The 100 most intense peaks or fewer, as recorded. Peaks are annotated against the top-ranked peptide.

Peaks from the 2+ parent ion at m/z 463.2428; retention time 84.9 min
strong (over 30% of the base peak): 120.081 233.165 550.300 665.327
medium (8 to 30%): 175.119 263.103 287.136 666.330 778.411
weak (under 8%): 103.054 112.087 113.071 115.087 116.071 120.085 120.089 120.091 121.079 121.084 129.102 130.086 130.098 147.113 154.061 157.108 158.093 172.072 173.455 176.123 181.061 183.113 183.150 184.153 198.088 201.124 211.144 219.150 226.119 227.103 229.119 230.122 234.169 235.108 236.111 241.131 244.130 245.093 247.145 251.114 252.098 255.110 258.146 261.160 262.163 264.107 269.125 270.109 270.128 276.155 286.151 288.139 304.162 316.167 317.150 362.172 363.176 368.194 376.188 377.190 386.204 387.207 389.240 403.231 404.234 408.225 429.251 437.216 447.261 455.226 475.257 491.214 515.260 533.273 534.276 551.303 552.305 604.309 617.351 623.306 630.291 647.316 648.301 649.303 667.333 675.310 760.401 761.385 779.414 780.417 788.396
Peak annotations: {"120.08": "imm F", "665.33": "y5", "550.30": "y4", "233.17": "a2", "175.12": "y1", "263.10": "int. DF", "778.41": "y6", "666.33": "y5 13C", "287.14": "y2-NH3", "235.11": "int. DF-CO", "229.12": "int. LD", "551.30": "y4 13C", "403.23": "y3", "376.19": "b3", "304.16": "y2", "386.20": "y3-NH3", "219.15": "int. FV-CO", "362.17": "int. DFV", "648.30": "y5-NH3", "261.16": "b2", "158.09": "y1-NH3", "201.12": "int. LD-CO", "234.17": "a2 13C", "779.41": "y6 13C", "247.15": "int. FV", "533.27": "y4-NH3", "667.33": "y5 13C2", "112.09": "imm R-NH3", "647.32": "y5-H2O", "604.31": "b5-H2O", "264.11": "int. DF 13C", "176.12": "y1 13C", "404.23": "y3 13C", "552.31": "y4 13C2", "760.40": "y6-H2O", "236.11": "int. DF-CO 13C", "780.42": "y6 13C2", "363.18": "int. DFV 13C", "286.15": "y2-H2O", "157.11": "y1-H2O", "377.19": "b3 13C", "649.30": "y5-NH3 13C", "262.16": "b2 13C", "387.21": "y3-NH3 13C", "475.26": "int. LDFV", "230.12": "int. LD 13C", "491.21": "int. DFVE", "288.14": "y2-NH3 13C", "761.39": "y6-NH3", "534.28": "y4-NH3 13C"}
Leading candidate: FLDFVER (confident, 99%)
Chemical formula: C44H64N10O12 | Calculated mass: 924.4705 Da | Mass error: +0.6 ppm | Cleavages seen: 6 of 6 | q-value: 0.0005 | Protein's organism: Fusobacterium nucleatum | Neutral mass: 924.471 Da | Residues whose order the peaks leave open: none

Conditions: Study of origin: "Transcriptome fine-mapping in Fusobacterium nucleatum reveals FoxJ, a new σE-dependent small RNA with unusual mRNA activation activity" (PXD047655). Source species: Fusobacterium nucleatum subsp. nucleatum ATCC 23726. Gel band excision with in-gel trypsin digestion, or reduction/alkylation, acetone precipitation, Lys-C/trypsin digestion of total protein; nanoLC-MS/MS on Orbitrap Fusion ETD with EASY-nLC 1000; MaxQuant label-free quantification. Experimental condition: strain: ATCC 23726; material: cells; genome: NZ_CP028109.1. The peptides result from digestion with trypsin. Which instrument and fragmentation? Orbitrap Fusion and HCD.